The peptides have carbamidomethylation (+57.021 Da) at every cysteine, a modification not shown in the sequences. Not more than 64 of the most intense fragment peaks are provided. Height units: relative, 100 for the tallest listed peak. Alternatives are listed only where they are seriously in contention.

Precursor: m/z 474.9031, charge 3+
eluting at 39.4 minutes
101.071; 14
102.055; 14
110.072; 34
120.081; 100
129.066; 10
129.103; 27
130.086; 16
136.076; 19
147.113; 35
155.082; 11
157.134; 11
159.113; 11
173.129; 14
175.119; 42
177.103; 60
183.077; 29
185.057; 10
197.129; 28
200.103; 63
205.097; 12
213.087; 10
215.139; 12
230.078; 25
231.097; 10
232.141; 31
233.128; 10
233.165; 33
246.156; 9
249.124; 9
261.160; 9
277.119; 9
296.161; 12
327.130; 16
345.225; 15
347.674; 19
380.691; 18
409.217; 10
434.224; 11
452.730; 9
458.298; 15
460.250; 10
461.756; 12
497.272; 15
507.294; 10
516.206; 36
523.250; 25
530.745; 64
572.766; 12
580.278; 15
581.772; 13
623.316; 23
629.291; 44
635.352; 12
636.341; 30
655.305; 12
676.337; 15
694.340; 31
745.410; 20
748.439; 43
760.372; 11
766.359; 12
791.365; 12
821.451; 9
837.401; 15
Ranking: {"LFEELDSNKDGR": "99%"}
Molecular formula: C60H95N17O23
Monoisotopic mass: 1421.6787 Da
Precursor mass error: +6.2 ppm
Explained intensity: 22%
Taxon: Mus musculus
Order taken from the database: S7-D10
Peak assignments: 175.119 y1+, 232.141 y2+, 676.337 y6+, 791.365 y7+, 452.730 y8++, 581.772 y10++, 655.305 y11++, 261.160 b2+, 572.766 y10-H2O++, 233.165 a2+, 102.055 imm. E, 120.081 imm. F

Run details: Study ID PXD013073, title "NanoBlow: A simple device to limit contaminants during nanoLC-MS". The sample was sourced from Mus musculus. Sample conditions: material: brain tryptic digest; dose: 100 ng peptide injected. The proteins underwent trypsin digestion. Fragmentation: HCD; instrument: Q Exactive.